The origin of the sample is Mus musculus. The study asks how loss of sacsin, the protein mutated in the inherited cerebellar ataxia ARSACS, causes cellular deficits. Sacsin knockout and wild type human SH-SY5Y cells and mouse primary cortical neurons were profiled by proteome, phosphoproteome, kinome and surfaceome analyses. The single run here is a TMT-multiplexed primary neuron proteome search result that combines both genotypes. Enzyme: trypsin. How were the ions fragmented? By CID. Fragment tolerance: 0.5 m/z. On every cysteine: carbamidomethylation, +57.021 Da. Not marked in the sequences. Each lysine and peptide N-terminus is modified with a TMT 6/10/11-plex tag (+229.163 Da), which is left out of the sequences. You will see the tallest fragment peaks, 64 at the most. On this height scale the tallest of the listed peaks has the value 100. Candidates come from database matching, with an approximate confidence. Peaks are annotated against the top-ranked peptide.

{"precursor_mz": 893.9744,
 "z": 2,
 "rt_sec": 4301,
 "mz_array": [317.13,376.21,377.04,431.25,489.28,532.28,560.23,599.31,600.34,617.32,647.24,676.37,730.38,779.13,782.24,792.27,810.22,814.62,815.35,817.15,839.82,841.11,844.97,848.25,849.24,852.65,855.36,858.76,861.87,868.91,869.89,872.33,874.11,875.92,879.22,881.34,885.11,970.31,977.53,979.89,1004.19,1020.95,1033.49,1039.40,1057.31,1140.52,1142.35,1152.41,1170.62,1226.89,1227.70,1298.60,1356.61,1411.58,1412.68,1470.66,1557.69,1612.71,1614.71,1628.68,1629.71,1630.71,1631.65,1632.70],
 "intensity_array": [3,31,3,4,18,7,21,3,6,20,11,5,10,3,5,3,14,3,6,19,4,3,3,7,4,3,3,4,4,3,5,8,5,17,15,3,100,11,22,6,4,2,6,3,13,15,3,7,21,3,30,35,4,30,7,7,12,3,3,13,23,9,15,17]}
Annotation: precursor-H2O++ at 885.11 | b9 at 1298.60 | y1 at 376.21 | b10 at 1411.58 | y8 at 1227.70 | y6 at 977.53 | b3 at 560.23 | b8 at 1170.62 | y3 at 617.32 | y2 at 489.28 | y7 at 1140.52 | b5 at 810.22 | b7 at 1057.31 | b4 at 647.24 | b6 at 970.31 | y4 at 730.38 | b8-H2O at 1152.41 | b10 iso1 at 1412.68 | y10 at 1470.66 | a3 at 532.28 | y3-NH3 at 600.34 | a5 at 782.24 | b2 at 431.25 | y9 at 1356.61 | b7-H2O at 1039.40 | b5-H2O at 792.27 | y1 iso1 at 377.04 | b1 at 317.13 | y3-H2O at 599.31
Sequence: SNESYCSLQIK
How sure: secure
Modifications: only the fixed ones; Mass error: +0.3 ppm; Explained intensity: 66%; Bonds covered: 10 of 10; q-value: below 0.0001; Protein: Cap-specific mRNA (nucleoside-2'-O-)-methyltransferase 1 (Cmtr1, Q9DBC3); Organism: Mus musculus; Residues the ladder does not order: none